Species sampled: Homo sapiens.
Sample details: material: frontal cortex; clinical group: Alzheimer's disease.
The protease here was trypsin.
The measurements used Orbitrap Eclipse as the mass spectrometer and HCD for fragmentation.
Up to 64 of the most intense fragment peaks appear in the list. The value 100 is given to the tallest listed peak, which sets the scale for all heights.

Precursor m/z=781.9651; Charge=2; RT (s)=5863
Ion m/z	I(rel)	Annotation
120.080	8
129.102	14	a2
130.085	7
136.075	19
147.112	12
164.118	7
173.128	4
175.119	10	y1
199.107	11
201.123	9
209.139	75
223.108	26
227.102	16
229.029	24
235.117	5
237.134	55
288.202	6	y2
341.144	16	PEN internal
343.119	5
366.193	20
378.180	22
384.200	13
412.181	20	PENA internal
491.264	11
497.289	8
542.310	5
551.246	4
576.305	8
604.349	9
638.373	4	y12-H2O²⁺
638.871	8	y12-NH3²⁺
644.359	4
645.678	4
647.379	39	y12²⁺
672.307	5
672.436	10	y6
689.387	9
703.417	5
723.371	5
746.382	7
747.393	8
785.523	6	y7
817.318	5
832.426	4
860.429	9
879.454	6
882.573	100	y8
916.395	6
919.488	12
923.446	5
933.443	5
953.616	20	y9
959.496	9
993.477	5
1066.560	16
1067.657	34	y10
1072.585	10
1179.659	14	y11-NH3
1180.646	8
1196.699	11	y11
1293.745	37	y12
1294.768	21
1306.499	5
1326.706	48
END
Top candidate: VGIPENAPIGTLLLR, 99%
Calculated monoisotopic mass: 1561.9192 Da | Error: -2.3 ppm | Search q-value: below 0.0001 | Observed mass: 1561.916 Da | Order taken from the database: V1-I3, G10-L13
Probable second peptide in the scan: HVFLFTDVLLC[Carbamidomethyl]AK (2+), giving y1 = 147.112, b2 = 237.134, y3 = 378.180, b3 = 384.200, y4 = 491.264, b4 = 497.289, y5 = 604.349, b5 = 644.359, y6 = 703.417, b7 = 860.429, y8 = 919.488, b8 = 959.496, y9 = 1066.560, b9 = 1072.585, y11 = 1326.706